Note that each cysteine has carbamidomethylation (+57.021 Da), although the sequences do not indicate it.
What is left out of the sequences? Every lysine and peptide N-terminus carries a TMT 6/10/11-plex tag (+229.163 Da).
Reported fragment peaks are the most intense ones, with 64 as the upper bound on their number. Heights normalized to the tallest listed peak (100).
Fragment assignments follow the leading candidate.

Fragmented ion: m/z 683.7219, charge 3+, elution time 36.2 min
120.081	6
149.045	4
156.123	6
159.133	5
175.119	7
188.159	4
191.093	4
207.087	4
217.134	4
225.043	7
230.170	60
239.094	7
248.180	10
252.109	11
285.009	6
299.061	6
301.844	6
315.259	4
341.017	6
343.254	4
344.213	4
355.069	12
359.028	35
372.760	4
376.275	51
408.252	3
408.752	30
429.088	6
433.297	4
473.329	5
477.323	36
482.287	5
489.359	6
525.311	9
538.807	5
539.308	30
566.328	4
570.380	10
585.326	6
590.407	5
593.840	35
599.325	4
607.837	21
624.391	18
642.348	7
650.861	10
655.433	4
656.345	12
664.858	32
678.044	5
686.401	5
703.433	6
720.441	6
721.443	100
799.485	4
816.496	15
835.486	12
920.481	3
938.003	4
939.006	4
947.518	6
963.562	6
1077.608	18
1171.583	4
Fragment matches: y1 +K 376.275; y2 +T 477.323; y3 +F 624.391; y4 +P 721.443; y5 +N 835.486; b1 +N 344.213; b3 +KD 816.496; b3^2 408.752; b4 +F 963.562; b4^2 482.287; b5 +N 1077.608; b5^2 539.308; b6^2 +H 607.837; b7^2 +N 664.858; y4-H2O 703.433; b6-NH3^2 599.325; b7-NH3^2 656.345; precursor-NH3^3 678.044; int. NH 252.109; immonium F 120.081; tag ion 230.170
Best candidate: NKDFNHNPFTK
Estimated confidence: very high, 99%
Competing matches: none close
Mods: only the fixed ones
Molecular formula: C85[13C]12H148N21[15N]3O24
Theoretical neutral mass: 2048.1412 Da
Mass error: +1.3 ppm
Backbone bonds with an ion: 9 of 10
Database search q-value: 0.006
Protein match: Hemocyanin type 1 (A0A7R6RYX0)
Location: 2349-2359
Peptide ends: one end was not made by the enzyme
Order not shown by the fragments: K2-D3

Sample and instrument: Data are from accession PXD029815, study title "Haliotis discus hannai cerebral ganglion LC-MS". Taxonomy: Haliotis discus hannai. The sample: run type: fraction series; material: cerebral ganglion; time of day: 00:00 (group D) and 12:00 (group L) mixed in TMT set. Enzymatic digestion was performed using trypsin. The fragmentation method was HCD, and the measurements were made on LTQ FT.